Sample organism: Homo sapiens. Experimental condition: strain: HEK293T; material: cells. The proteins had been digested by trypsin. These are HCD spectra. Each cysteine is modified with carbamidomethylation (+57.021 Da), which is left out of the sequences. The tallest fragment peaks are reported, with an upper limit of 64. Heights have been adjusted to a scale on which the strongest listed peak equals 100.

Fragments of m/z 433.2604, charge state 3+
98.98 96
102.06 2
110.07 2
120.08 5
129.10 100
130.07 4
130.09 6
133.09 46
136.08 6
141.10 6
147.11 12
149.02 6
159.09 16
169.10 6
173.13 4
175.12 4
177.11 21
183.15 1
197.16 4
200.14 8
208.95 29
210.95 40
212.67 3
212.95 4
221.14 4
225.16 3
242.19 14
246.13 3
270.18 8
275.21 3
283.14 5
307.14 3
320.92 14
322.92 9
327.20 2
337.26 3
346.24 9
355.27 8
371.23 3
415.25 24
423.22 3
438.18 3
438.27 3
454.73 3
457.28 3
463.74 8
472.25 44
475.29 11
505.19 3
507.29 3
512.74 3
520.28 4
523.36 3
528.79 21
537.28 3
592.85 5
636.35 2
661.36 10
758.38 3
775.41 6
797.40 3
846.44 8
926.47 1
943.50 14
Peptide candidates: {"LKLPANWEAKK": 0.99}
Mods: none; Elemental formula: C61H100N16O15; Calculated monoisotopic mass: 1296.7554 Da; Precursor mass error: +3.0 ppm; Share of listed intensity explained: 45%; Species: Homo sapiens; Neutral mass: 1296.759 Da
Interpreted peaks:
mz,ion
102.06,immonium E
129.10,y1-H2O
130.09,y1-NH3
147.11,y1
159.09,immonium W
225.16,b2-NH3
242.19,b2
275.21,y2
283.14,internal-PAN
337.26,b3-H2O
346.24,y3
355.27,b3
457.28,y4-H2O
463.74,y8-NH3²⁺
472.25,y8²⁺
475.29,y4
520.28,y9-NH3²⁺
523.36,b5
528.79,y9²⁺
592.85,y10²⁺
661.36,y5
758.38,y6-NH3
775.41,y6
846.44,y7
926.47,y8-NH3
943.50,y8